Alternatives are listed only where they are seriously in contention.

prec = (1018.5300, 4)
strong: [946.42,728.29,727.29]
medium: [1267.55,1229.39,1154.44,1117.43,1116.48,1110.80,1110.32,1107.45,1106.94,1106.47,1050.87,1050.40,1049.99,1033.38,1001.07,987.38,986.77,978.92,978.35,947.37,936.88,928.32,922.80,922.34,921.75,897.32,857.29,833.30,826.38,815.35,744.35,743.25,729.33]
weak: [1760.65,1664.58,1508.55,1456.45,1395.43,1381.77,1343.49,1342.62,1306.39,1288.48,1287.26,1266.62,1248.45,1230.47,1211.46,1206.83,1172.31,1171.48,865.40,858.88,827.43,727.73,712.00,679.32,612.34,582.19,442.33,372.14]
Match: DIATFATLISTYEEGFLLIIEP[Oxidation]YEIENAAVPNPIMR as its M+1 isotope - 0.70 / DIATFATLISTYEEGFLLIIEPYEIENAAVPNPIM[Oxidation]R as its M+1 isotope - 0.15
Protein's organism: Saccharomyces cerevisiae | Precursor neutral mass: 4070.091 Da (M+1 peak)
Ions assigned for the first candidate: 612.34 y5-H2O, 727.29 y6, 815.35 b8-H2O, 826.38 y7, 827.43 y7 M+1, 833.30 b8, 865.40 y15²⁺, 897.32 y8, 936.88 b17²⁺, 946.42 b9, 947.37 b9 M+1, 1033.38 b10, 1050.40 b19²⁺, 1106.94 b20²⁺, 1116.48 b11-H2O, 1117.43 b11-H2O M+1, 1211.46 y11, 1229.39 y21²⁺

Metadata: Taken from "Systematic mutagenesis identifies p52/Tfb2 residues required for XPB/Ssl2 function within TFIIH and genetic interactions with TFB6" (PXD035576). Material from Saccharomyces cerevisiae was analysed. Sample conditions: material: Rad3-protein A immunoprecipitate (TFIIH) from whole-cell extract; medium: CSM minus leucine; extract: IgG pull-down, TEV elution, trypsin digest. The digest was prepared with trypsin. Analysis was carried out on Orbitrap Eclipse. Fragment tolerance: 0.5 m/z.